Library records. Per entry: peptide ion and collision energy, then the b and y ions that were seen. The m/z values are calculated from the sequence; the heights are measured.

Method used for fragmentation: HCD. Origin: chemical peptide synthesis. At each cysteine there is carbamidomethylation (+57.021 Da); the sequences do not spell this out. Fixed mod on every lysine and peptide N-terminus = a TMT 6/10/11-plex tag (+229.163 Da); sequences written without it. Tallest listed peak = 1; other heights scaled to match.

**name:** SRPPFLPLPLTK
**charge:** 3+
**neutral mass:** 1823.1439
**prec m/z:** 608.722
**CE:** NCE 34
- 344.234,0.520 "y4(2+)"
- 376.276,0.130 "y1"
- 400.776,0.020 "y5(2+)"
- 407.742,0.110 "b5(2+)"
- 449.302,0.050 "y6(2+)"
- 464.284,0.340 "b6(2+)"
- 473.303,0.060 "b2"
- 477.323,0.380 "y2"
- 512.811,0.510 "b7(2+)"
- 569.353,0.900 "b8(2+)"
- 570.356,0.080 "b3"
- 590.407,0.170 "y3"
- 617.879,0.080 "b9(2+)"
- 674.421,0.090 "b10(2+)"
- 676.431,0.050 "y10(2+)"
- 687.460,1.000 "y4"
- 724.945,0.040 "b11(2+)"
- 800.544,0.070 "y5"
- 814.477,0.020 "b5"
- 897.597,0.150 "y6"
- 927.561,0.130 "b6"
- 1137.698,0.110 "b8"

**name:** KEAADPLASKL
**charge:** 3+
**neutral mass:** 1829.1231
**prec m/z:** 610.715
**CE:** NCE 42
- 294.218,0.030 "b1(2+)"
- 358.739,0.160 "b2(2+)"
- 380.760,0.020 "y5(2+)"
- 394.258,0.130 "b3(2+)"
- 429.287,0.020 "y6(2+)"
- 429.776,0.090 "b4(2+)"
- 487.290,1.000 "b5(2+)"
- 489.360,0.070 "y2"
- 535.816,0.100 "b6(2+)"
- 576.392,0.150 "y3"
- 587.428,0.030 "b1"
- 592.358,0.050 "b7(2+)"
- 627.877,0.020 "b8(2+)"
- 647.429,0.210 "y4"
- 716.471,0.030 "b2"
- 760.513,0.060 "y5"
- 787.508,0.030 "b3"
- 857.566,0.260 "y6"
- 972.593,0.020 "y7"
- 973.572,0.120 "b5"
- 1183.709,0.010 "b7"

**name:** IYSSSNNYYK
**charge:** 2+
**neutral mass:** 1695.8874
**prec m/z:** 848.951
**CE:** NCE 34
- 343.254,1.000 "b1"
- 376.276,0.620 "y1"
- 506.318,0.450 "b2"
- 539.339,0.500 "y2"
- 593.350,0.290 "b3"
- 680.382,0.150 "b4"
- 702.402,0.230 "y3"
- 767.414,0.090 "b5"
- 816.445,0.200 "y4"
- 881.457,0.170 "b6"
- 930.488,0.150 "y5"
- 995.500,0.280 "b7"
- 1017.520,0.160 "y6"
- 1104.552,0.220 "y7"
- 1158.563,0.260 "b8"
- 1191.584,0.340 "y8"
- 1321.626,0.210 "b9"
- 1354.648,0.670 "y9"

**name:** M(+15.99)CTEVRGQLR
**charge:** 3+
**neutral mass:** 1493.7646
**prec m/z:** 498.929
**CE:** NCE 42
- 175.119,0.390 "y1"
- 288.203,0.040 "y2"
- 315.196,0.020 "y5(2+)"
- 364.730,1.000 "y6(2+)"
- 377.206,0.050 "b1"
- 416.262,0.030 "y3"
- 429.251,0.080 "y7(2+)"
- 473.283,0.340 "y4"
- 479.775,0.150 "y8(2+)"
- 537.236,0.010 "b2"
- 559.790,0.140 "y9(2+)"
- 767.327,0.030 "b4"

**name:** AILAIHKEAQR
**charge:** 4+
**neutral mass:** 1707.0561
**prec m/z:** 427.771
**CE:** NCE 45
- 175.119,0.220 "y1"
- 301.207,0.840 "b1"
- 303.178,0.030 "y2"
- 333.196,0.030 "y6(3+)"
- 374.215,0.150 "y3"
- 414.291,1.000 "b2"
- 430.761,0.180 "y5(2+)"
- 499.291,0.150 "y6(2+)"
- 503.257,0.130 "y4"
- 527.375,0.620 "b3"
- 555.833,0.030 "y7(2+)"
- 591.351,0.020 "y8(2+)"
- 598.413,0.310 "b4"
- 711.497,0.030 "b5"

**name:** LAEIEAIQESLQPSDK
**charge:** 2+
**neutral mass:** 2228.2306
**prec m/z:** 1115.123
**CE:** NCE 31
- 343.254,0.160 "b1"
- 376.276,0.560 "y1"
- 414.291,0.130 "b2"
- 491.303,0.060 "y2"
- 543.334,0.300 "b3"
- 578.335,0.030 "y3"
- 656.418,0.200 "b4"
- 675.387,1.000 "y4"
- 785.461,0.280 "b5"
- 787.417,0.010 "y12(2+)"
- 803.446,0.110 "y5"
- 856.498,0.270 "b6"
- 916.530,0.050 "y6"
- 969.582,0.210 "b7"
- 1003.562,0.110 "y7"
- 1097.640,0.090 "b8"
- 1132.605,0.070 "y8"
- 1226.683,0.070 "b9"
- 1260.663,0.080 "y9"
- 1313.715,0.030 "b10"
- 1373.747,0.020 "y10"
- 1426.799,0.020 "b11"
- 1444.785,0.030 "y11"
- 1554.858,0.040 "b12"